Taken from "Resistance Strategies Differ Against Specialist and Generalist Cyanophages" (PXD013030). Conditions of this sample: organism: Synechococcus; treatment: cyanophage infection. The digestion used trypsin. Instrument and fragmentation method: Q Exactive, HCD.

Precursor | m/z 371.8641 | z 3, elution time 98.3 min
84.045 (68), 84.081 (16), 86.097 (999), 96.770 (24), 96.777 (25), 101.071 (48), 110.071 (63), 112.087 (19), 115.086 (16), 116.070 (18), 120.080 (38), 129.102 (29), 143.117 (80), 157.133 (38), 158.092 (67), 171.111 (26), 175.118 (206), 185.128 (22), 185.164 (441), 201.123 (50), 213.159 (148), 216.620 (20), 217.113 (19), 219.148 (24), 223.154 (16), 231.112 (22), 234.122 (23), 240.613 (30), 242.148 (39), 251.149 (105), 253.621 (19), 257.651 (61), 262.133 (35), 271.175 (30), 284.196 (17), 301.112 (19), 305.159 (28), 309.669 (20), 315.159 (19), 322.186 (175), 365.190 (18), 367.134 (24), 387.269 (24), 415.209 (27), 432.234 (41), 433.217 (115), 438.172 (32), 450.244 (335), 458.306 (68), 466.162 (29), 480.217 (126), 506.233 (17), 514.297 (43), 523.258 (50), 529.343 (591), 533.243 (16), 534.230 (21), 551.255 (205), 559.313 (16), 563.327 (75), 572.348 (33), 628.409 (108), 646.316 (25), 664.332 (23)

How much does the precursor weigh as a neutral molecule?
1112.570 Da, found by subtracting 1.00728 from the m/z and multiplying the difference by 3.

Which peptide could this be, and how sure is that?
  LHNDALQFR, 99%

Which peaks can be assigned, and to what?
84.045 Imm-Q-NH3, 86.097 Imm-L/I, 101.071 Imm-Q, 110.071 Imm-H, 112.087 Imm-R-NH3, 120.080 Imm-F, 157.133 int. AL-CO, 158.092 y1-NH3, 175.118 y1, 185.128 int. AL, 217.113 y3-NH3++, 223.154 a2, 240.613 b4++, 242.148 int. LQ, 251.149 b2, 301.112 int. NDA, 305.159 y2-NH3, 322.186 y2, 365.190 b3, 367.134 int. HND, 432.234 y3-H2O, 433.217 y3-NH3, 438.172 int. HNDA, 450.244 y3, 480.217 b4, 523.258 a5, 533.243 b5-H2O, 534.230 b5-NH3, 551.255 b5, 563.327 y4, 664.332 b6

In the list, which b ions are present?
b2, b3, b4, b5 and b6.

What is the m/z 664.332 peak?
The peak at m/z 664.332 is the ion b6, which here means the first 6 residues (LHNDAL), charge 1+.